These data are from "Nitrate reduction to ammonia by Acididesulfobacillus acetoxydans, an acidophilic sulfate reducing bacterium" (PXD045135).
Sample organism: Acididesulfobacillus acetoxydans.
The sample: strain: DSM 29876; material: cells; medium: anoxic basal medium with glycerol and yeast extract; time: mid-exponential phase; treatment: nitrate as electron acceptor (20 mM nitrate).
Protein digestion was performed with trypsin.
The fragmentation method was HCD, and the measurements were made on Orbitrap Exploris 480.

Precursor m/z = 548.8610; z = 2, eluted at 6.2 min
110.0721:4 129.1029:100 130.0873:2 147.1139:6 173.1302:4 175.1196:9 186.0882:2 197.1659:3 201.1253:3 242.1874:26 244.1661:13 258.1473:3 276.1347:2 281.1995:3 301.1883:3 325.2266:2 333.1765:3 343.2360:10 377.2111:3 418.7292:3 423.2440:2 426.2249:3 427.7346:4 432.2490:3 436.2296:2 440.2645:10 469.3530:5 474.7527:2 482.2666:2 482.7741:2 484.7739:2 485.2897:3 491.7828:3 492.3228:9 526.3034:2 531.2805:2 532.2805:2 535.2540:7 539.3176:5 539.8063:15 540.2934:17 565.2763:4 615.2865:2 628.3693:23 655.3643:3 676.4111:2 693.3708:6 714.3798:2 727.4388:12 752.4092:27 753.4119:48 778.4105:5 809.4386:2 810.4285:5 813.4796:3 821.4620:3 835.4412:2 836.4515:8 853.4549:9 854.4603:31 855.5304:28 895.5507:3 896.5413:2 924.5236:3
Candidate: IKKVPVVADK [firm]
Modifications: none | Calculated monoisotopic mass: 1095.7016 Da | Precursor mass error: +5.3 ppm | Bond coverage: 7 of 9 | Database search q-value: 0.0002 | Species: Acididesulfobacillus acetoxydans | Neutral mass: 1095.707 Da
Explained peaks:
* 129.1029 = y1-H2O
* 855.5304 = y8
* 242.1874 = b2
* 628.3693 = y6
* 727.4388 = y7
* 492.3228 = y9++
* 147.1139 = y1
* 469.3530 = b4
* 432.2490 = y4
* 333.1765 = y3
* 325.2266 = internal KVP
* 482.2666 = internal PVVAD
* 130.0873 = y1-NH3
Probable co-eluting peptide: LKTPSQPPAR, charge 2, m/z 547.82; its peaks: y1 175.1196, b3 343.2360, y4 440.2645, y7 752.4092, y8 853.4549